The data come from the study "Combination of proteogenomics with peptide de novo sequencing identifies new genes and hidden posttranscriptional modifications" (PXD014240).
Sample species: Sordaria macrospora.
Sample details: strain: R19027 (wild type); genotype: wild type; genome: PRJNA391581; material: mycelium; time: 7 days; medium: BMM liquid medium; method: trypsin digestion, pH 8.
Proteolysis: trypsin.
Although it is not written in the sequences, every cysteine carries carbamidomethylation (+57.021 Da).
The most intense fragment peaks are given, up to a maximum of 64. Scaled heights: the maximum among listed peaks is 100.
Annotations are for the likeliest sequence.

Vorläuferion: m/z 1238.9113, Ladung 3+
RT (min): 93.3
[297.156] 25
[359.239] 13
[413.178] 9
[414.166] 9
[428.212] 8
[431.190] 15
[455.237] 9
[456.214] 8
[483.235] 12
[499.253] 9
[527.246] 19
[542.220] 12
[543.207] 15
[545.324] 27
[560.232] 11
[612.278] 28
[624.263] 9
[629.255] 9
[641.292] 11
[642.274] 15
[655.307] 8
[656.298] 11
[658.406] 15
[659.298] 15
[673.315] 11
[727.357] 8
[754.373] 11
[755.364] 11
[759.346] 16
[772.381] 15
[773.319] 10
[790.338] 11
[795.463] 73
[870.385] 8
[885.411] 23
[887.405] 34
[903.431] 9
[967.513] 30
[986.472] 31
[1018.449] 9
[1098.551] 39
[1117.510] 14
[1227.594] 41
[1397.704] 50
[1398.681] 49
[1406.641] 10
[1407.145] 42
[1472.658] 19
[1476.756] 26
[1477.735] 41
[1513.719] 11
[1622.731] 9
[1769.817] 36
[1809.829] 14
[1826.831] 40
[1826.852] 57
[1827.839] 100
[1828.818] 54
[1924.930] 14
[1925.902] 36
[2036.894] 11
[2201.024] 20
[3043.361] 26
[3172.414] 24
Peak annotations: int(PAQ) (297.156); y3 (359.239); b5-NH3 (456.214); int(PAQW) (483.235); b6-NH3 (527.246); y4 (545.324); int(PAQWE) (612.278); b7-H2O (655.307); b7-NH3 (656.298); y5 (658.406); b7 (673.315); b8-H2O (754.373); b8-NH3 (755.364); int(PAQWEF) (759.346); b8 (772.381); y6 (795.463); y15++ (885.411); b9 (903.431); y8 (967.513); y9 (1098.551); y10 (1227.594); y12 (1397.704); y24++ (1406.641); y15 (1769.817); y16-NH3 (1809.829); y16 (1826.831); y17 (1925.902); y19 (2201.024)
Putative peptide: ISGTNAEVMPAQWEFQVGPCDGIEMGDHLWLAR
ID confidence: very likely
Modifications: only the fixed ones; Molecular formula: C163H244N44O50S3; Bond coverage: 15 of 32; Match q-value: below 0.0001; Protein's organism: Sordaria macrospora; Neutral mass: 3713.712 Da